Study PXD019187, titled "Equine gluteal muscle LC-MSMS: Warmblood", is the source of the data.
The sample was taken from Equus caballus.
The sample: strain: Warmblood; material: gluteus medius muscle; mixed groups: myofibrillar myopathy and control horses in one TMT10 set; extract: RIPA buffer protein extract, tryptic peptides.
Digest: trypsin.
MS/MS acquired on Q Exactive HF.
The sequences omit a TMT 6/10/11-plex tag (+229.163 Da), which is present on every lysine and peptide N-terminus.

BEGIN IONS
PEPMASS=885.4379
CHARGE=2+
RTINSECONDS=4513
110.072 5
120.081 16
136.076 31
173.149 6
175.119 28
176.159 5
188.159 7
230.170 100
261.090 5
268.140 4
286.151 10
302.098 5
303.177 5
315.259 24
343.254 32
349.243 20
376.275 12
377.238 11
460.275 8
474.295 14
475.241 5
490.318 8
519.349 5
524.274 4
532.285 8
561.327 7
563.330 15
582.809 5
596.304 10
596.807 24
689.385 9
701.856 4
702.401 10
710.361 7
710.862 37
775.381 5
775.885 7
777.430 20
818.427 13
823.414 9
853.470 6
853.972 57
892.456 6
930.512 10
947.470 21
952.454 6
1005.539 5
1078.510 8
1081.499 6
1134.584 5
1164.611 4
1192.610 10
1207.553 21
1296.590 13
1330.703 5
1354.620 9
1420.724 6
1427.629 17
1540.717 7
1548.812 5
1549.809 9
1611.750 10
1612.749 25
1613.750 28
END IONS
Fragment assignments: cleaved tag (230.170), b1 (343.254), y1 (175.119), a1 (315.259), b6 (947.470), b8 (1207.553), y11 (1427.629), imm. F (120.081), y4 (563.330), b2 (474.295), b5 (818.427), y10 (1296.590), y2-NH3 (286.151), b4 (689.385), y6 (823.414), b9 (1354.620), b7 (1078.510), b3 (561.327), y7 (952.454), y8 (1081.499), y2 (303.177)
Sequence: LMSQEEMEFIQR
Est. probability: 99%
Modifications: only the fixed ones
Molecular formula: C73[13C]4H125N18[15N]O24S2
Monoisotopic mass: 1768.8691 Da
Precursor error: -4.4 ppm
Backbone bonds with an ion: 11 of 11
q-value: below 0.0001
Residues whose order the peaks leave open: none
Likely co-fragmented peptide: FM[Oxidation]IELDGTENK/2 at m/z 885.97, with y1 (376.275), y2 (490.318), b2 (524.274), y5 (777.430), y6 (892.456), y7 (1005.539), y8 (1134.584)